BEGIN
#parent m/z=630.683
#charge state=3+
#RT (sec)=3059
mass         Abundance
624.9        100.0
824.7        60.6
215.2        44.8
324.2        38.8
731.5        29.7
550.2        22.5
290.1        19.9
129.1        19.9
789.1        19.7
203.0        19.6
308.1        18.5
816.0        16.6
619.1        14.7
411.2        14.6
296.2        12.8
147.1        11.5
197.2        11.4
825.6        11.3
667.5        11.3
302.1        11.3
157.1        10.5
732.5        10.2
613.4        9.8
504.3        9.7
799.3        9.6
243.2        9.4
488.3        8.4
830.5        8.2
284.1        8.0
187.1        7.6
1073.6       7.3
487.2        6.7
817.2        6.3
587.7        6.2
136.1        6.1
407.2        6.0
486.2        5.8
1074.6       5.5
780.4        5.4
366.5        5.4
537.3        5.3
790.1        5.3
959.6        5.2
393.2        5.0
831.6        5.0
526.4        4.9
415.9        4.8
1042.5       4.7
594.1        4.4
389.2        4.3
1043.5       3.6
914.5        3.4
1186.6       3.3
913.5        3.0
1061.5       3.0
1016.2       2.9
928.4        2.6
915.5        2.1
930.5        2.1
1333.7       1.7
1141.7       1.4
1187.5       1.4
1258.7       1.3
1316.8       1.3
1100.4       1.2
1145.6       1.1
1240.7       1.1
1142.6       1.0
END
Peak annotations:
129.1: y1-H2O
147.1: y1
215.2: a2
243.2: b2
296.2: b3-H2O
366.5: y6++
411.2: b4-H2O
415.9: y7++
486.2: y4-H2O
487.2: y4-NH3
488.3: y12+++
504.3: y4
526.4: y13+++
537.3: y9++
550.2: y14+++
594.1: y10++
624.9: p-H2O+++
667.5: y11++
731.5: y6
732.5: y6 M+1
789.1: y13++
799.3: b7-H2O or b14-H2O++
824.7: y14++
830.5: y7
831.6: y7 M+1
913.5: b8-H2O
914.5: b8-NH3
915.5: b8-NH3 M+1
959.6: y8
1042.5: b9-H2O
1073.6: y9
1074.6: y9 M+1
1186.6: y10
1187.5: y10 M+1
1258.7: b11
1333.7: y11
Leading candidate: EIADKFINEVVKQTQK (very strong)
Modifications: none
Intensity explained: 65%
Cleavages seen: 12 of 15
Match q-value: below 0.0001
Organism: Mus musculus
Neutral mass: 1889.027 Da
Order not fixed by the main ion series: E1-I2, Q13-Q15

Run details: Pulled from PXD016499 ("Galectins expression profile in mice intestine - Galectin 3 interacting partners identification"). The analysed material came from Mus musculus. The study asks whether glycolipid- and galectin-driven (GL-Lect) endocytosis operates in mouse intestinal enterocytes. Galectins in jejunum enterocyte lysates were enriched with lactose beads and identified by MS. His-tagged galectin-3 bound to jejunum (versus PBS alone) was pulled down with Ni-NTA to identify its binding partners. Experimental condition: strain: C57BL/6; material: jejunum enterocytes. The proteins had been digested by trypsin. MS/MS fragmentation: HCD. Fragment masses are of low resolution, good to about 0.5 m/z.